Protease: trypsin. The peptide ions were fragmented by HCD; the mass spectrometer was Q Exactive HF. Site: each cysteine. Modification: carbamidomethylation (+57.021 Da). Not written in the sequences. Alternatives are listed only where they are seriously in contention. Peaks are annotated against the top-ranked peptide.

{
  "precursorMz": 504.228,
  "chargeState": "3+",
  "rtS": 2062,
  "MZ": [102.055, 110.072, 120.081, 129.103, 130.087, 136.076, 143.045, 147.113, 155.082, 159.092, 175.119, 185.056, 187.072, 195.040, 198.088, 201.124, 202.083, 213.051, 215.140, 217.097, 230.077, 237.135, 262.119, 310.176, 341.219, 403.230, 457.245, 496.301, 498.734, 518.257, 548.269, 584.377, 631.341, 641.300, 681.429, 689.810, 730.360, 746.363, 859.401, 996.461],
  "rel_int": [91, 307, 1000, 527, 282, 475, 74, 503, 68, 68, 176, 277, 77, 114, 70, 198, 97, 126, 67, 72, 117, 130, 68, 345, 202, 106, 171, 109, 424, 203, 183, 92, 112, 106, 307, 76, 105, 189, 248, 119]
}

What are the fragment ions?
- 147.113: y1 +K
- 310.176: y2 +Y
- 457.245: y3 +F
- 730.360: y5 +CL
- 859.401: y6 +E
- 996.461: y7 +H
- 498.734: y7^2
- 548.269: y8^2 +V
- 641.300: y10^2 +GE
- 230.077: b2 +DN
- 129.103: y1-18
- 130.087: y1-17
- 689.810: y11-17^2
- 213.051: b2-17
- 202.083: a2
- 187.072: internal-GE
- 237.135: internal-VH
- 102.055: immonium E
- 110.072: immonium H
- 120.081: immonium F
- 136.076: immonium Y

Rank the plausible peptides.
DNGEVHECLFYK
P(correct): 0.99

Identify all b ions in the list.
b2.